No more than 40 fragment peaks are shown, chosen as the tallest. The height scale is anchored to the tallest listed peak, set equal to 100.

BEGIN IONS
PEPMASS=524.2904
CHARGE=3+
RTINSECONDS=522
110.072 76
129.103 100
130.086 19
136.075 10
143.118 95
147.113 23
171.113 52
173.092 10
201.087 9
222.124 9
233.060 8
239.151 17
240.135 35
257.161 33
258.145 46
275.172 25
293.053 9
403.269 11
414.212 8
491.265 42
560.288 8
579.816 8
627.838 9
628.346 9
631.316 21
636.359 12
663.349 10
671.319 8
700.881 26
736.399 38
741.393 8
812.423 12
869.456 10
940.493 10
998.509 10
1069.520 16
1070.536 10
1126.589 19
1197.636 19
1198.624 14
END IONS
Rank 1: VAELNREVQEKQK
How sure: confident, 99%
Modified residues: none | Error: +1.2 ppm | Intensity explained: 61% | Cleavages seen: 8 of 12 | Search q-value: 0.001 | Protein: Putative Outer membrane chaperone Skp (Modular protein) (NITMOv2_3539, A0A0K2GG71) | Position in protein: 168-180 | Species: Nitrospira moscoviensis | Stretches of unproven order: N5-E7, V8-E10
Fragment annotation: 129.103 y1-H2O, 130.086 y1-NH3, 143.118 a2, 147.113 y1, 171.113 b2, 173.092 int. AE-CO, 201.087 int. AE, 257.161 y2-H2O, 258.145 y2-NH3, 275.172 y2, 403.269 y3, 491.265 y12³⁺, 579.816 y9²⁺, 636.359 y10²⁺, 700.881 y11²⁺, 736.399 y12²⁺, 812.423 b7

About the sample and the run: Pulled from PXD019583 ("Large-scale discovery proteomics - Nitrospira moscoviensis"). Derived from Nitrospira moscoviensis. Digestion was done with trypsin. MS/MS acquired on Q Exactive.